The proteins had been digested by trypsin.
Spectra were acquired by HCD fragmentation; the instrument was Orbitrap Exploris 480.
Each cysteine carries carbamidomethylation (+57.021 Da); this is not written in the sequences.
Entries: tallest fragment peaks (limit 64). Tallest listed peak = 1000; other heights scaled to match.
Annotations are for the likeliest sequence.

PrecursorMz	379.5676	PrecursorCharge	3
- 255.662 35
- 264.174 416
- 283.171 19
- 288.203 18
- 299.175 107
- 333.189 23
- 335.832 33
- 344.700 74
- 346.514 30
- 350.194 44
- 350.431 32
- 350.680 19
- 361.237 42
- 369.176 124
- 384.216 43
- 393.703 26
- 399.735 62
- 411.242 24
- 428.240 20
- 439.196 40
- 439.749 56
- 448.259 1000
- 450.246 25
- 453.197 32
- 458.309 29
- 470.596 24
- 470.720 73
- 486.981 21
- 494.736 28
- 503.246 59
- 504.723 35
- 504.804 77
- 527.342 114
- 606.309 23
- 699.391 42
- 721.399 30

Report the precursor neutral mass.
1135.681 Da, the result of (m/z minus 1.00728) times 3.

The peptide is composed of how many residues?
Length: 10 residues.

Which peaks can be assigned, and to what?
527.342 (y4), 264.174 (y4^2), 699.391 (y6), 399.735 (y7^2), 448.259 (y8^2), 299.175 (y8^3), 504.804 (y9^2), 255.662 (y4-NH3^2), 439.749 (y8-NH3^2), 369.176 (int. PVGD)

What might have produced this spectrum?
KIPVGDPVRR
Confidence: 99%